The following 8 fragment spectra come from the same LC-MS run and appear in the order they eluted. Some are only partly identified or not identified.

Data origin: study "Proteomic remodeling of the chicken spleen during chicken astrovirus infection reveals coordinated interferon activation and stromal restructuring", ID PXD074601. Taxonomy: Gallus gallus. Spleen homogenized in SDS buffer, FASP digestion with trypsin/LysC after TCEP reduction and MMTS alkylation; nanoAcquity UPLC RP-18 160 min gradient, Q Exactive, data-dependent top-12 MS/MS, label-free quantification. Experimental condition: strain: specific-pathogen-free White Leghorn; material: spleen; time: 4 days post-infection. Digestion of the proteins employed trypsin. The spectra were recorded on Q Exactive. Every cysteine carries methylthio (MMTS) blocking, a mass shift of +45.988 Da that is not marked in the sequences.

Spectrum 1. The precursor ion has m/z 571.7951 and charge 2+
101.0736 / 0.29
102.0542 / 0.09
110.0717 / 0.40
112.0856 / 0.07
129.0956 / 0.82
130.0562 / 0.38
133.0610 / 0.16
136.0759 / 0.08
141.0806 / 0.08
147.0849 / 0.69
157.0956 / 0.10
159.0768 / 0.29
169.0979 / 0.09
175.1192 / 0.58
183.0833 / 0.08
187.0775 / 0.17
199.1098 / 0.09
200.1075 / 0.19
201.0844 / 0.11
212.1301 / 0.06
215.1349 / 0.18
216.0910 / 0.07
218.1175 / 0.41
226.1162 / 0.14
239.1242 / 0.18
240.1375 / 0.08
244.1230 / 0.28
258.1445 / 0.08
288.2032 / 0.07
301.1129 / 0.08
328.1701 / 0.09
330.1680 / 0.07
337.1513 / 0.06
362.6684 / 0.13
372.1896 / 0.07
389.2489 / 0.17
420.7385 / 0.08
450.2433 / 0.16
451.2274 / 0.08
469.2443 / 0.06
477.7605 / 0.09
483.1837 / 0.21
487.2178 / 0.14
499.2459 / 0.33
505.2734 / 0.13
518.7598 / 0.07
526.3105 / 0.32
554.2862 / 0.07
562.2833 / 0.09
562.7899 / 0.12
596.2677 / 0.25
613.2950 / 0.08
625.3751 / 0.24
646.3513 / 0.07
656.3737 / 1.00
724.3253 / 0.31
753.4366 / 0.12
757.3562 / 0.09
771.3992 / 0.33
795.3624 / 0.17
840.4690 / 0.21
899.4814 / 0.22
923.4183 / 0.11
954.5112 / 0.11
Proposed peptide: DANSQVHTLR selected as M+2, probability 99%
Matched peaks: [(110.07, "Imm-H"), (112.09, "Imm-R-17"), (159.08, "a2"), (175.12, "y1"), (288.20, "y2"), (301.11, "b3"), (389.25, "y3"), (420.74, "y7(2+)"), (469.24, "y8-17(2+)"), (477.76, "y8(2+)"), (526.31, "y4"), (562.28, "p-17(2+)"), (562.79, "p-17(2+) iso1"), (625.38, "y5"), (753.44, "y6"), (840.47, "y7"), (954.51, "y8")]

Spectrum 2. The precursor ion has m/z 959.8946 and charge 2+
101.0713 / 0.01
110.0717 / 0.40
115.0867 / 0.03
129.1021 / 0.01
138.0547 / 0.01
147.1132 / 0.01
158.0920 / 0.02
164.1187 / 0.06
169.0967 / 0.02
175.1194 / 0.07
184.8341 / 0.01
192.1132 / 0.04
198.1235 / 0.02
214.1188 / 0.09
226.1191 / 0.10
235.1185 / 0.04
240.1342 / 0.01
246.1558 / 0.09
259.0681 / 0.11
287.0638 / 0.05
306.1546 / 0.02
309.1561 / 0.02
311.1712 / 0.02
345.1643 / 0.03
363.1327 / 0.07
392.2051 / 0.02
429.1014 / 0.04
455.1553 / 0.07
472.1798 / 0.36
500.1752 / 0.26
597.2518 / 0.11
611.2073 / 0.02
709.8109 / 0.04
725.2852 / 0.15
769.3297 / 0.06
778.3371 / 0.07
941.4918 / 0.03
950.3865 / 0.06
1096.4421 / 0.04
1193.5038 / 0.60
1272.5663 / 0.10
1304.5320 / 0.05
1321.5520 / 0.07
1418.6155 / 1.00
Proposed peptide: VNCHPQPGATQQSCEAR selected as M+1, probability 99%
Matched peaks: [(101.07, "Imm-Q"), (110.07, "Imm-H"), (158.09, "y1-17"), (175.12, "y1"), (198.12, "int PQ-28"), (214.12, "b2"), (226.12, "int PQ"), (235.12, "int HP"), (246.16, "y2"), (259.07, "int CH-28"), (287.06, "int CH"), (472.18, "a4"), (500.18, "b4"), (597.25, "y11(2+)"), (709.81, "y13(2+)"), (725.29, "b6"), (769.33, "y14-18(2+)"), (778.34, "y14(2+)"), (950.39, "b9"), (1096.44, "y10"), (1193.50, "y11"), (1304.53, "y12-17"), (1321.55, "y12"), (1418.62, "y13")]

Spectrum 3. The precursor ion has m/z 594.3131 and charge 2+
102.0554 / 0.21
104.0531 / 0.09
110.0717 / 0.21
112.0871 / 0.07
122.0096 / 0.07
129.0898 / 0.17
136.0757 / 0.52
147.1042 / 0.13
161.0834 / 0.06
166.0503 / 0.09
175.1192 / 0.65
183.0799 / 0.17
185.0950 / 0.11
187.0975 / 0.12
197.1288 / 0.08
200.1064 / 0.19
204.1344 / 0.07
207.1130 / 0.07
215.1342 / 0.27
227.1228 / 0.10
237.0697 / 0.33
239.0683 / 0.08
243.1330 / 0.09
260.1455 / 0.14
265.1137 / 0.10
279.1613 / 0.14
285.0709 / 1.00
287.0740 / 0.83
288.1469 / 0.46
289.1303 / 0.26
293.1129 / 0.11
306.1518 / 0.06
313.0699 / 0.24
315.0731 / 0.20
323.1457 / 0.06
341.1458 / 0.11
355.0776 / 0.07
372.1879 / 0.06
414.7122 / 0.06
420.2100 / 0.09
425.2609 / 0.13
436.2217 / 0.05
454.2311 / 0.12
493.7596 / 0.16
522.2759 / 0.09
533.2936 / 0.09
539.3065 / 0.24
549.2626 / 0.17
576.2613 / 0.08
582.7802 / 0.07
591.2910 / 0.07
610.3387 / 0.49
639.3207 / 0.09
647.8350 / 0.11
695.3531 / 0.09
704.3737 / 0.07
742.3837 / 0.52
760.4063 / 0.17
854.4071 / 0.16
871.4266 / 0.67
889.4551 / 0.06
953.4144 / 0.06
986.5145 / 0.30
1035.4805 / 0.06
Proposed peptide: AQPENIISEGK selected as M+2, probability 80%
Matched peaks: [(102.06, "Imm-E"), (183.08, "b2-17"), (200.11, "b2"), (204.13, "y2"), (420.21, "y4"), (436.22, "y8-18(2+)"), (493.76, "y9(2+)"), (533.29, "y5"), (760.41, "y7"), (889.46, "y8"), (986.51, "y9")]

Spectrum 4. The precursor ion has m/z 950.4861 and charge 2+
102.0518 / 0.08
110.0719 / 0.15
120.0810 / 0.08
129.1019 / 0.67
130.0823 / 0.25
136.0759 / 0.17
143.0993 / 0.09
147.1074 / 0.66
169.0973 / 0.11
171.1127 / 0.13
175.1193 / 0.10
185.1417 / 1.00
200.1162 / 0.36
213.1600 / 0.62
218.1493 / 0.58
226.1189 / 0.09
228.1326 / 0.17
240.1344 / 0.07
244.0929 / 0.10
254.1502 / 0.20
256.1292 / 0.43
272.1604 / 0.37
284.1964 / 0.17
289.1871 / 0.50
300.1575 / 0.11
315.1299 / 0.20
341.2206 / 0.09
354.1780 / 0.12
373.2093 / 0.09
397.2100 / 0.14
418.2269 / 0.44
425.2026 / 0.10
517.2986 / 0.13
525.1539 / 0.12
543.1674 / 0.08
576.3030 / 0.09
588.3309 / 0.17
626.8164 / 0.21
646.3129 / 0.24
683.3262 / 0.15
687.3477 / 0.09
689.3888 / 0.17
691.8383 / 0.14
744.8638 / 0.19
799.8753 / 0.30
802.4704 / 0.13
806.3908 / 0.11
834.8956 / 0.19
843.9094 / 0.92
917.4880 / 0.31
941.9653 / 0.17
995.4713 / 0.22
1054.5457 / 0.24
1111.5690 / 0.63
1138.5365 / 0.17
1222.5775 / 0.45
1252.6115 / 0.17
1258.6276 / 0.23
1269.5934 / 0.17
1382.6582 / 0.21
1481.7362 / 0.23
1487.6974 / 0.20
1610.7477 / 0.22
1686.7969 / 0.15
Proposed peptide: LVAQDNFGHDLTAVEAAK selected as M+1, probability 99%
Matched peaks: [(110.07, "Imm-H"), (120.08, "Imm-F"), (129.10, "y1-18"), (171.11, "int VA"), (213.16, "b2"), (218.15, "y2"), (244.09, "int QD"), (272.16, "y3-17"), (284.20, "b3"), (289.19, "y3"), (315.13, "int AQD"), (418.23, "y4"), (517.30, "y5"), (588.33, "y6"), (683.33, "b13-17(2+)"), (689.39, "y7"), (691.84, "b13(2+)"), (799.88, "y15-17(2+)"), (802.47, "y8"), (834.90, "y16-18(2+)"), (843.91, "y16(2+)"), (917.49, "y9"), (1054.55, "y10"), (1111.57, "y11"), (1258.63, "y12"), (1382.66, "b13"), (1481.74, "b14"), (1487.70, "y14"), (1686.80, "y16")]

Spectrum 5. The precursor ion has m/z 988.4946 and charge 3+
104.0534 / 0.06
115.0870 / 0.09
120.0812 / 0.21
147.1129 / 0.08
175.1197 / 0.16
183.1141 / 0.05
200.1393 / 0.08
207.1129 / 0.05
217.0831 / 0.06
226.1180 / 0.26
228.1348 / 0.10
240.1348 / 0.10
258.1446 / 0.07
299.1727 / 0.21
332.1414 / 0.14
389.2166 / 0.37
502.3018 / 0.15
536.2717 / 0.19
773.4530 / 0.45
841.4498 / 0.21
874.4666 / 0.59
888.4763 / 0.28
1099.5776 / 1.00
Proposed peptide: QVAVPSGTTVSTASFSEDVPQPAAVASSGSK selected as M+1, probability 60%
Matched peaks: [(120.08, "Imm-F"), (147.11, "y1"), (200.14, "a2"), (217.08, "int SE"), (226.12, "int PQ"), (228.13, "b2"), (240.13, "int PAA"), (258.14, "int VAS"), (299.17, "b3"), (536.27, "y6"), (841.45, "b9"), (874.47, "y10"), (1099.58, "y12")]

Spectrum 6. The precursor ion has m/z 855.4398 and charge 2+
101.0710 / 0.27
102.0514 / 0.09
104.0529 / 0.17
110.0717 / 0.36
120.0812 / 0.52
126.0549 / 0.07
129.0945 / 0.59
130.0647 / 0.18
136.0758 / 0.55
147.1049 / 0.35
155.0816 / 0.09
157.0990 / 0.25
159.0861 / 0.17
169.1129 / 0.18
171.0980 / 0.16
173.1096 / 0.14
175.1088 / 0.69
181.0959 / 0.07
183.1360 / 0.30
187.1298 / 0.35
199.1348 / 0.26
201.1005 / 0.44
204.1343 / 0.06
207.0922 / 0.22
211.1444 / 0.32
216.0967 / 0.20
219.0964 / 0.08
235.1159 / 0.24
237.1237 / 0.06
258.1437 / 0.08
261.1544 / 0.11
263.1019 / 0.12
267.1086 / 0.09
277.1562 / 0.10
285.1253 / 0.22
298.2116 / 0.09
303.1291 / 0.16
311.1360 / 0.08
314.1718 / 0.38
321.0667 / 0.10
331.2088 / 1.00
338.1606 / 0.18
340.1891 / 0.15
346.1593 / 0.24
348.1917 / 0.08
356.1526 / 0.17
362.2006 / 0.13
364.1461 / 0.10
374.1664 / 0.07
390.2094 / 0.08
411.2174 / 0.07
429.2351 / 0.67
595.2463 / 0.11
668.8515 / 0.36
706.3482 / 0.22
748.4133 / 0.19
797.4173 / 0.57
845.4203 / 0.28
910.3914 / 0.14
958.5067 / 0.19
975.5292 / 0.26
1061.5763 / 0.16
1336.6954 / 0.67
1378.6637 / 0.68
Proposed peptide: DFTLEQLRPYDGVR selected as M+1, probability 65%
Matched peaks: [(101.07, "Imm-Q"), (120.08, "Imm-F"), (136.08, "Imm-Y"), (263.10, "b2"), (331.21, "y3"), (364.15, "b3"), (706.35, "y6"), (797.42, "y13(2+)"), (845.42, "y7-17"), (958.51, "y8-17"), (975.53, "y8"), (1378.66, "b11")]

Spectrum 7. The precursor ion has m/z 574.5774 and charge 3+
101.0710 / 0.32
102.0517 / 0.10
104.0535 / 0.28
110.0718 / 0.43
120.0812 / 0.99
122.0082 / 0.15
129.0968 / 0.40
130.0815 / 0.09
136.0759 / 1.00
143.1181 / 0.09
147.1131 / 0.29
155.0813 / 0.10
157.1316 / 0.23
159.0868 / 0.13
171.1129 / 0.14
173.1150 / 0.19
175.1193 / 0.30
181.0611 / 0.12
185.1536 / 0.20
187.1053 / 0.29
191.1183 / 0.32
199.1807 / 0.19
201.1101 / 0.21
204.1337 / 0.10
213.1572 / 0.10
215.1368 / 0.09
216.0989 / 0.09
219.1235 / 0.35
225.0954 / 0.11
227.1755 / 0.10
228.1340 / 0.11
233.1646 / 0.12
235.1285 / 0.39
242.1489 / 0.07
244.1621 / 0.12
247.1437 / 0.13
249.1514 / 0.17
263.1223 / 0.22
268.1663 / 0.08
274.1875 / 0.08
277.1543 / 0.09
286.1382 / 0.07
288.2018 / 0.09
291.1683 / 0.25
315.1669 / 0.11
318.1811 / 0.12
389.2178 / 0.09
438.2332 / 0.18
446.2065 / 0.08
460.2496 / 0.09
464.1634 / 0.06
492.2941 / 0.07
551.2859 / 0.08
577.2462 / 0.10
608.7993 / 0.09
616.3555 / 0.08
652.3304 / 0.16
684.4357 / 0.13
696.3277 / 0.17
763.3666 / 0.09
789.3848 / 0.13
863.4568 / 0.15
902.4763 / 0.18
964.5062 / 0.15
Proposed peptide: MMSNLCSQQDVFSGK selected as M+1, probability 99%
Matched peaks: [(101.07, "Imm-Q"), (104.05, "Imm-M"), (120.08, "Imm-F"), (147.11, "y1"), (187.11, "y2-17"), (204.13, "y2"), (291.17, "y3"), (315.17, "int SNL"), (438.23, "y4"), (446.21, "int MSNL"), (464.16, "b4"), (577.25, "b5"), (652.33, "y6"), (763.37, "y7-17")]

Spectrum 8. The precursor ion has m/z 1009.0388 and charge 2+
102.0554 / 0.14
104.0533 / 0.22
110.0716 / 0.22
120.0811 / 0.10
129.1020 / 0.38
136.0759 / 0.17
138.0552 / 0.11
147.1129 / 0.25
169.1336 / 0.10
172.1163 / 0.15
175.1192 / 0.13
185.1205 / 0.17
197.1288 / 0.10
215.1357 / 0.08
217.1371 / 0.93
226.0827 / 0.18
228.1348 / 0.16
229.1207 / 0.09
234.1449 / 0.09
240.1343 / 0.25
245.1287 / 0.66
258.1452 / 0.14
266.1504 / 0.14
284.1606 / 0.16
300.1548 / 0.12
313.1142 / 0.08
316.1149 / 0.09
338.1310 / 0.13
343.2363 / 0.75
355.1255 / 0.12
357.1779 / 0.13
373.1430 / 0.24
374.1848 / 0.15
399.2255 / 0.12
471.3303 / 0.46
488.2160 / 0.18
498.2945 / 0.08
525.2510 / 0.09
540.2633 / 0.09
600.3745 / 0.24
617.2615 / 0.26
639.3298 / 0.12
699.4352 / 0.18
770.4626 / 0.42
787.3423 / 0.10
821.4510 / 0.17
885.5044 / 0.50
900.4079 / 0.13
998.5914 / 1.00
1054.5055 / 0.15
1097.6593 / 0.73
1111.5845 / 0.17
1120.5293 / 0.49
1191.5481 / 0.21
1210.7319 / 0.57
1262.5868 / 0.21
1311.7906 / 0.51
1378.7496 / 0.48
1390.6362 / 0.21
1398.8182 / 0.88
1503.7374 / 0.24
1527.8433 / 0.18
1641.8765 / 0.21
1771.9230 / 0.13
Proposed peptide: MLENESTLVLDAVEKPVK selected as M+2, probability 99%
Matched peaks: [(102.06, "Imm-E"), (104.05, "Imm-M"), (129.10, "y1-18"), (147.11, "y1"), (169.13, "int PV-28"), (197.13, "int PV"), (217.14, "a2"), (240.13, "int EK-18"), (245.13, "b2"), (258.15, "int EK"), (300.15, "int LDA"), (343.24, "y3"), (357.18, "int LEN"), (399.23, "int VLDA"), (471.33, "y4"), (488.22, "b4"), (600.37, "y5"), (617.26, "b5"), (699.44, "y6"), (770.46, "y7"), (787.34, "b7-18"), (821.45, "y15(2+)"), (885.50, "y8"), (900.41, "b8-18"), (998.59, "y9"), (1097.66, "y10"), (1210.73, "y11"), (1311.79, "y12"), (1398.82, "y13"), (1527.84, "y14"), (1641.88, "y15")]